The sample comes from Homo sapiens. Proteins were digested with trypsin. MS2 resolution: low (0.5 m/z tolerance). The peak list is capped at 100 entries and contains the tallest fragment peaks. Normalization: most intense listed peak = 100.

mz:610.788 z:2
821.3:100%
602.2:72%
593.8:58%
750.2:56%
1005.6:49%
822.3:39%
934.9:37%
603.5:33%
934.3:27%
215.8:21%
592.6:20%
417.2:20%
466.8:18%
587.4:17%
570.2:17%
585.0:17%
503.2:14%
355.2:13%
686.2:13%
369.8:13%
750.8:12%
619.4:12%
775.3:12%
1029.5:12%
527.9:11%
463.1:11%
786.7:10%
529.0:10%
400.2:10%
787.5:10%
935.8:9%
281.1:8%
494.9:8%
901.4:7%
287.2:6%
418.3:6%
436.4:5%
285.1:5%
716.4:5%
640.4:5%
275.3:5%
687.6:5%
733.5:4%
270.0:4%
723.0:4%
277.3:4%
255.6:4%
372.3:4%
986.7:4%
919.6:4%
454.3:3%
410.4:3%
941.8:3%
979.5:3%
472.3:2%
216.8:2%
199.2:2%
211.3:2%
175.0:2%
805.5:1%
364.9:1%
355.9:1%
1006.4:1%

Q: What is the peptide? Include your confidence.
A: TNALAM[+15.9949]GENQR (prob. 99%)

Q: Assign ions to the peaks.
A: y1 = 175.0, b2-NH3 = 199.2, b3-NH3 = 270.0, y2-H2O = 285.1, b3 = 287.2, a4 = 372.3, b4 = 400.2, y3 = 417.2, y3 isotope = 418.3, b5-NH3 = 454.3, y9++ = 503.2, y5 = 603.5, y6 = 750.2, y7 = 821.3, y7 isotope = 822.3, b9-NH3 = 901.4, y8 = 934.3, y9 = 1005.6, y9 isotope = 1006.4, b10-NH3 = 1029.5

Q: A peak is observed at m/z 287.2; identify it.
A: Ion: b3. m/z: 287.2. Corresponds to the first 3 residues (TNA), charge 1+.